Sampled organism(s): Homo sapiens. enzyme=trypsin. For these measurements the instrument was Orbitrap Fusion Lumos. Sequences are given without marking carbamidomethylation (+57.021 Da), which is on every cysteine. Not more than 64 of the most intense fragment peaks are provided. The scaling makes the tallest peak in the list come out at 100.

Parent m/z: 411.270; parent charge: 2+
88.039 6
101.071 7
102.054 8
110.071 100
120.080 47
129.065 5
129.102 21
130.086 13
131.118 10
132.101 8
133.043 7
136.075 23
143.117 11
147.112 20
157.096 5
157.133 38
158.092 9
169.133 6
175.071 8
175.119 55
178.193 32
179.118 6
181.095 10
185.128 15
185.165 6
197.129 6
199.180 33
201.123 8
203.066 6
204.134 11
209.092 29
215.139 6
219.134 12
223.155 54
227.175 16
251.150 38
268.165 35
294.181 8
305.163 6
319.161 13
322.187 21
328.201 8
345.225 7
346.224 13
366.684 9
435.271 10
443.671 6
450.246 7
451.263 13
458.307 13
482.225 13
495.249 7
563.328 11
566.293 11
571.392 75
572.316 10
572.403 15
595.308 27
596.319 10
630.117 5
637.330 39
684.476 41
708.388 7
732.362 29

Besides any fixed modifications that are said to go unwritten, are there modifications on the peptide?
No modifications to list.

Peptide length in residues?
Residues: 7.

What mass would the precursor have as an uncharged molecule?
Mass (neutral) 820.525 Da, computed as (m/z − 1.00728) × 2.

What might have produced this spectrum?
- HLLLLGR: 0.98

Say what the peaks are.
m/z 110.071: immonium H
m/z 571.392: y(5)
m/z 175.119: y(1)
m/z 223.155: a(2)
m/z 684.476: y(6)
m/z 251.150: b(2)
m/z 346.224: b(3)-H2O
m/z 458.307: y(4)
m/z 158.092: y(1)-NH3
m/z 328.201: y(3)-NH3
m/z 345.225: y(3)